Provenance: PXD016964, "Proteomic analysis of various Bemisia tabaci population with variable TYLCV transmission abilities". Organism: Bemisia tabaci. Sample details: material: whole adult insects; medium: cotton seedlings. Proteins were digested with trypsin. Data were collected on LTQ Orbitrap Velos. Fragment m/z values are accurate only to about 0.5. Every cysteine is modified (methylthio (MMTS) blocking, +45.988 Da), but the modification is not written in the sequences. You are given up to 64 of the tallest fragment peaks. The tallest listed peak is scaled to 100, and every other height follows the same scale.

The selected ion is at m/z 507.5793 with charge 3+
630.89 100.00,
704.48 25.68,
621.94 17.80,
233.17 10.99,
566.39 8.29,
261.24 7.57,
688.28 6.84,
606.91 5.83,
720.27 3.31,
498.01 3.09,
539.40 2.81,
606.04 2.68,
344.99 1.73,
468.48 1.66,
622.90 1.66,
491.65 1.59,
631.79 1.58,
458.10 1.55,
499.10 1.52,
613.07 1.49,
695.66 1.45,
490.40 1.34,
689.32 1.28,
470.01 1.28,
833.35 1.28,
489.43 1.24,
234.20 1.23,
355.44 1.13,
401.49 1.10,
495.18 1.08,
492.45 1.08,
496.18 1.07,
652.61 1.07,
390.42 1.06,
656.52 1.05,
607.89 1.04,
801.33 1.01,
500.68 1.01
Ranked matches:
* LFEDTNLCAIHAK (99%)
Calculated monoisotopic mass: 1519.7163 Da
Error: -0.2 ppm
Cleavages seen: 7 of 12
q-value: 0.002
Precursor neutral mass: 1519.716 Da
Cleavage: one end was not made by the enzyme
Annotated peaks: a2 at 233.17 | b2 at 261.24 | y5 at 539.40 | y10 2+ at 566.39 | b5 at 606.04 | y11-H2O 2+ at 621.94 | y11 2+ at 630.89 | y6 at 688.28 | y6 isotope at 689.32 | y12 2+ at 704.48 | b6 at 720.27